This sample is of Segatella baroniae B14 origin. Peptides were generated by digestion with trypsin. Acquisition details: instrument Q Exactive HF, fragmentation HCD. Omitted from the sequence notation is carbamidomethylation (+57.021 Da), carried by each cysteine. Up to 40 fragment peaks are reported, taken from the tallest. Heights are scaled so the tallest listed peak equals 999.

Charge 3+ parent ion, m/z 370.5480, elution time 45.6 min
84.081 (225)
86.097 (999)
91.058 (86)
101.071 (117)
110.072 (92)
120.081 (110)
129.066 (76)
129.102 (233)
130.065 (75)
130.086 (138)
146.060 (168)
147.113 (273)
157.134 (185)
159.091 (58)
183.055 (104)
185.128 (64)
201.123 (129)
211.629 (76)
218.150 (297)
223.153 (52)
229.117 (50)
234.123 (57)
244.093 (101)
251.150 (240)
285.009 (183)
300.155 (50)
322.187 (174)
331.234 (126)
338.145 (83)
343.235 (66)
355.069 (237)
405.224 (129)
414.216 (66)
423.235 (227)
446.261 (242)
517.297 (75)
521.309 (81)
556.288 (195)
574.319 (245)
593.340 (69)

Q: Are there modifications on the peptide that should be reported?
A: No, nothing to report.

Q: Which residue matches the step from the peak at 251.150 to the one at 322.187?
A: Subtraction gives 71.037, which matches the residue mass of alanine (A) (71.037).

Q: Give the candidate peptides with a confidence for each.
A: LHATLGADIAK, 99%

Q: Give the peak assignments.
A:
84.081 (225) [immonium K-NH3]
86.097 (999) [immonium L/I]
91.058 (86) [n/a]
101.071 (117) [int(GA-CO)]
110.072 (92) [immonium H]
120.081 (110) [n/a]
129.066 (76) [int(GA)]
129.102 (233) [y1-H2O]
130.065 (75) [n/a]
130.086 (138) [y1-NH3]
146.060 (168) [n/a]
147.113 (273) [y1]
157.134 (185) [int(IA-CO)]
159.091 (58) [n/a]
183.055 (104) [n/a]
185.128 (64) [int(IA)]
201.123 (129) [y2-NH3]
211.629 (76) [n/a]
218.150 (297) [y2]
223.153 (52) [a2]
229.117 (50) [int(DI)]
234.123 (57) [n/a]
244.093 (101) [int(GAD)]
251.150 (240) [b2]
285.009 (183) [n/a]
300.155 (50) [int(ADI)]
322.187 (174) [b3]
331.234 (126) [y3]
338.145 (83) [n/a]
343.235 (66) [n/a]
355.069 (237) [n/a]
405.224 (129) [b4-H2O]
414.216 (66) [n/a]
423.235 (227) [b4]
446.261 (242) [y4]
517.297 (75) [y5]
521.309 (81) [n/a]
556.288 (195) [n/a]
574.319 (245) [y6]
593.340 (69) [b6]

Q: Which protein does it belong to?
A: Outer membrane protein (PBR_0332, D8DXY3), residues 477 to 487.

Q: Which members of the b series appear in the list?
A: b2, b3, b4 and b6.

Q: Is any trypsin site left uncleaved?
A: Zero.

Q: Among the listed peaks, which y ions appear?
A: y1, y2, y3, y4, y5 and y6.